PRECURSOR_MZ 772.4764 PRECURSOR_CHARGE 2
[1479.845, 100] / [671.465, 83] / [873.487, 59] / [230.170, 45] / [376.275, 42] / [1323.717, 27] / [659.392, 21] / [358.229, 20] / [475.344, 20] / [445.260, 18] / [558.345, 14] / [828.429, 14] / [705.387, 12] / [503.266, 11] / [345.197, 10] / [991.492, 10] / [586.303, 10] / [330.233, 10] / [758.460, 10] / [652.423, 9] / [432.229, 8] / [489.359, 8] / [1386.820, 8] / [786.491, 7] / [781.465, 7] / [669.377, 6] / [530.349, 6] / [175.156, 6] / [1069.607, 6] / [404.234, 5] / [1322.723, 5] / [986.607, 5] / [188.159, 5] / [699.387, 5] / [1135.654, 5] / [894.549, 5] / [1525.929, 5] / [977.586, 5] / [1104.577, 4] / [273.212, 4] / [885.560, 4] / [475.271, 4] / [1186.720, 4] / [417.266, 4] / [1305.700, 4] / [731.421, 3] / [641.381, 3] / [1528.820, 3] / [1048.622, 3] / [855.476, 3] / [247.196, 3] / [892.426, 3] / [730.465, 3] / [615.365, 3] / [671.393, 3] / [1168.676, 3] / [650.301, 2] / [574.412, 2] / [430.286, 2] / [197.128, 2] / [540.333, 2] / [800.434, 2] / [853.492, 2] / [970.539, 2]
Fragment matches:
y1	376.275
y2	475.344
y3	574.412
y4	671.465
y5	786.491
y6	885.560
y7	986.607
y9	1186.720
b1	358.229
b2	445.260
b3	558.345
b4	659.392
b5	758.460
b6	873.487
b7	970.539
b8	1069.607
b9	1168.676
b3-H2O	540.333
b4-H2O	641.381
b6-H2O	855.476
a1	330.233
a2	417.266
a3	530.349
a5	730.465
int PV	197.128
intact tag	230.170
Possible identities:
#1 (tmt)-QSLTVDPVVK(tmt)	99%
Modifications: a TMT 6/10/11-plex tag on the N-terminus and a TMT 6/10/11-plex tag on K10
Formula: C64[13C]8H124N14[15N]2O20
Precursor error: -0.3 ppm
Matched intensity: 55%
Cleavages seen: 9 of 9
Protein: Heat shock 70 kDa protein 4 (Hspa4, Q61316)
Taxon: Mus musculus
Precursor neutral mass: 1542.938 Da
Order not shown by the fragments: none

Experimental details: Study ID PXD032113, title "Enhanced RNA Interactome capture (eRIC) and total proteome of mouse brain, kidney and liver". The sample derives from Mus musculus. The protease used was trypsin. Note that the instrument was Orbitrap Fusion Lumos.